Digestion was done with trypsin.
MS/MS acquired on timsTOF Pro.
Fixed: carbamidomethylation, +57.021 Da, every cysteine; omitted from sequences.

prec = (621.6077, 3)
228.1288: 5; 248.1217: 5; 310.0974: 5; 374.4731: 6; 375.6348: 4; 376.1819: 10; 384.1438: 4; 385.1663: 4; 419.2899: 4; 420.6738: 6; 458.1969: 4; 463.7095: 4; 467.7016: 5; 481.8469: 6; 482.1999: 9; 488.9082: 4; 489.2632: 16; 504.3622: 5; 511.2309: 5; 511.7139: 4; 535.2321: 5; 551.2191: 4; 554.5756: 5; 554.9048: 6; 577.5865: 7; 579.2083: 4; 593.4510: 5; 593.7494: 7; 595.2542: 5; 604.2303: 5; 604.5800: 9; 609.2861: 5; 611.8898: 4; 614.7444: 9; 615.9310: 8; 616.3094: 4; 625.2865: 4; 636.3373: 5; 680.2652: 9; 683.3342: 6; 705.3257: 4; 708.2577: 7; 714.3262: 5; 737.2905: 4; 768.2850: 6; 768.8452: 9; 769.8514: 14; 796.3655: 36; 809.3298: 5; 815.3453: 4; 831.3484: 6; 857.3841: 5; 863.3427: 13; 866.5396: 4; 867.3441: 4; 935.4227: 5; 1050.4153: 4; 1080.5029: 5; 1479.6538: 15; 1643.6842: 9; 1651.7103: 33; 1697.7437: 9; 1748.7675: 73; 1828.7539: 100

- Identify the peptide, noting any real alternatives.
  NPDGDREPWCFLNDK (almost certain, 99%)

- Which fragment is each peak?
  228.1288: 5 ?; 248.1217: 5 ?; 310.0974: 5 b(3)-NH3; 374.4731: 6 ?; 375.6348: 4 ?; 376.1819: 10 y(3); 384.1438: 4 b(4); 385.1663: 4 ?; 419.2899: 4 ?; 420.6738: 6 ?; 458.1969: 4 GDRE internal; 463.7095: 4 ?; 467.7016: 5 ?; 481.8469: 6 ?; 482.1999: 9 ?; 488.9082: 4 ?; 489.2632: 16 y(4); 504.3622: 5 ?; 511.2309: 5 ?; 511.7139: 4 ?; 535.2321: 5 CFLN internal; 551.2191: 4 ?; 554.5756: 5 ?; 554.9048: 6 ?; 577.5865: 7 ?; 579.2083: 4 ?; 593.4510: 5 ?; 593.7494: 7 ?; 595.2542: 5 ?; 604.2303: 5 ?; 604.5800: 9 ?; 609.2861: 5 ?; 611.8898: 4 ?; 614.7444: 9 ?; 615.9310: 8 precursor-NH3^3; 616.3094: 4 ?; 625.2865: 4 ?; 636.3373: 5 y(5); 680.2652: 9 ?; 683.3342: 6 ?; 705.3257: 4 ?; 708.2577: 7 ?; 714.3262: 5 ?; 737.2905: 4 ?; 768.2850: 6 ?; 768.8452: 9 y(12)^2; 769.8514: 14 ?; 796.3655: 36 y(6); 809.3298: 5 ?; 815.3453: 4 ?; 831.3484: 6 ?; 857.3841: 5 ?; 863.3427: 13 ?; 866.5396: 4 ?; 867.3441: 4 ?; 935.4227: 5 ?; 1050.4153: 4 b(9)-NH3; 1080.5029: 5 ?; 1479.6538: 15 y(11); 1643.6842: 9 ?; 1651.7103: 33 y(13); 1697.7437: 9 ?; 1748.7675: 73 y(14); 1828.7539: 100 ?

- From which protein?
  Neurotrypsin (A0A8C2CXT6, Cyprinus carpio), residues 246 to 260; the same sequence is also encoded elsewhere (other genes: 2).

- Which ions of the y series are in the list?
  y3, y4, y5, y6, y11, y12, y13 and y14.

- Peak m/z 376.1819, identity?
  mz=376.1819; ion=y(3); description=the last 3 residues (NDK), charge 1+

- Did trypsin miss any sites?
  1 in total, after R6.